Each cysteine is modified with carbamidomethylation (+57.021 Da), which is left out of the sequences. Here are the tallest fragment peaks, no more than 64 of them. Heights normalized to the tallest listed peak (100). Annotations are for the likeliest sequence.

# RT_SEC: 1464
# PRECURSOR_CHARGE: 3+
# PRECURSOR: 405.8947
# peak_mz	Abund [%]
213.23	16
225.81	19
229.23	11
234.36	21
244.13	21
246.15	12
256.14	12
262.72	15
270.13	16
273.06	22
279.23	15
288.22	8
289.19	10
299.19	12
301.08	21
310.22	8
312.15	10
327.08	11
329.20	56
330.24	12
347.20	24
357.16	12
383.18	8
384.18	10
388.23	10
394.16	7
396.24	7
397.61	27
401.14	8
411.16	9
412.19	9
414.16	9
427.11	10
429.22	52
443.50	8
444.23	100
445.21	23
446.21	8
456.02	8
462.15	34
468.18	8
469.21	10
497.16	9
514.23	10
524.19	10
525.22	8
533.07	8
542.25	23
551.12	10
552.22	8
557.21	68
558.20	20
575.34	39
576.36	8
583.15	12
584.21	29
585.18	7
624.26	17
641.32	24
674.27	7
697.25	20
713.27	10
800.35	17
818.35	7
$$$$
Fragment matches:
- 444.23: y4-H2O
- 575.34: y5
- 462.15: y4
- 641.32: b7
- 347.20: y3
- 542.25: b6
- 270.13: b3
- 262.72: b6-H2O²⁺
- 246.15: y2
- 468.18: b5-NH3
- 576.36: y5 isotope
- 818.35: y8
- 674.27: y6
Candidates:
1. VIGQSGVLDTAR (99%)
Calculated monoisotopic mass: 1214.6619 Da
Precursor error: +0.3 ppm
Matched intensity: 29%
Cleavages seen: 7 of 11
Observed mass: 1214.662 Da

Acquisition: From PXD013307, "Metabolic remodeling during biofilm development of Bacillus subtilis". Sample from Bacillus subtilis subsp. subtilis NCIB 3610 = ATCC 6051 = DSM 10. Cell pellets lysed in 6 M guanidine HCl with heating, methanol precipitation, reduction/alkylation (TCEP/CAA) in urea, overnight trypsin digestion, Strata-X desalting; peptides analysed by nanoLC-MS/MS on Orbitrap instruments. Experimental condition: strain: NCIB 3610; material: pellicle biofilm cells; time: 28 h. Peptides were generated by digestion with trypsin. The technique used to fragment the peptides was HCD. Fragment masses are of low resolution, good to about 0.5 m/z.